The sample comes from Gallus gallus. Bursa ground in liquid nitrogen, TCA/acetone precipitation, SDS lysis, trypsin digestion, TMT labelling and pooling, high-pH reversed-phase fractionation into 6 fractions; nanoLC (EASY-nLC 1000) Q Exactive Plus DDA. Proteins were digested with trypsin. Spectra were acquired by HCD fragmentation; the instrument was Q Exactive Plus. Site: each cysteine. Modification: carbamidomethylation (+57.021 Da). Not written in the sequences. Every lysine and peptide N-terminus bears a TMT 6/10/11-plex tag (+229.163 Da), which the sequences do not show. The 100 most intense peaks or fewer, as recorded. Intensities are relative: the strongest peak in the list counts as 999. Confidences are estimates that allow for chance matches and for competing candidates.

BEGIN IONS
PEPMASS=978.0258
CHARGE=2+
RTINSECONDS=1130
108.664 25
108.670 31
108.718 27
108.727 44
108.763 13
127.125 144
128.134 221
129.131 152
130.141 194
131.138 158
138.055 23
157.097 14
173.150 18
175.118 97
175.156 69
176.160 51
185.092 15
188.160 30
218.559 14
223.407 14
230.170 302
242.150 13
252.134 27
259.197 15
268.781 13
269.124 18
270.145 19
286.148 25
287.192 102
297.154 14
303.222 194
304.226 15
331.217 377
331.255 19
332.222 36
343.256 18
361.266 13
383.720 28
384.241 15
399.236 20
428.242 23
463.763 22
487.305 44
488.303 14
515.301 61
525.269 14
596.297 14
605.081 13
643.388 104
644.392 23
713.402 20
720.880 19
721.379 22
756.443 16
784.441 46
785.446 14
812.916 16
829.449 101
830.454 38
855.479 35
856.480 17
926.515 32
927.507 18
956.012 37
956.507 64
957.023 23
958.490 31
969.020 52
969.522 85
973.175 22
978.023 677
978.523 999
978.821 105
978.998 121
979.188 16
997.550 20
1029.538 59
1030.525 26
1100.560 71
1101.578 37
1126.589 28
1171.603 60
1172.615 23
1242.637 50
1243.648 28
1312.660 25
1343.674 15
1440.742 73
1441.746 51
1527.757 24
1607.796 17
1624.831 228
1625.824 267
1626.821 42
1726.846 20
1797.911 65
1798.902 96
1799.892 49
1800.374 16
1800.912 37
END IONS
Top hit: TPSPTAAAAEGEGVALQR [99%]
Formula: C80[13C]4H140N23[15N]O29; Matched intensity: 79%
Ion assignments:
precursor++ M+1 978.523
precursor++ 978.023
b1 331.217
tag ion 230.170
y17 M+1 1625.824
y17 1624.831
tag reporter 128.134
a1 303.222
tag reporter 130.141
tag reporter 131.138
tag reporter 129.131
tag reporter 127.125
y6 643.388
y8 829.449
y1 175.118
precursor-NH3++ 969.522
y15 1440.742
y11 1100.560
b3 515.301
y12 1171.603
y10 1029.538
precursor-H2O++ 969.020
y15 M+1 1441.746
y13 1242.637
b6 784.441
y4 487.305
y17 M+2 1626.821
y8 M+1 830.454
b1 M+1 332.222
b7 855.479
b8 926.515
y9 958.490
y13 M+1 1243.648
b10 1126.589
internal PTA-H2O 252.134
y2-NH3 286.148
b12 1312.660
y16 1527.757
y6 M+1 644.392
y12 M+1 1172.615
y15++ M+1 721.379
b5 713.402
b9 997.550
y3-NH3 399.236
internal PTA 270.145
y15++ 720.880
y17-NH3 1607.796
b7 M+1 856.480
y17++ 812.916
a6 756.443
internal PS 185.092
y14 1343.674
a1 M+1 304.226
b6 M+1 785.446
internal GV 157.097
internal PSPTAA 525.269
internal LQ 242.150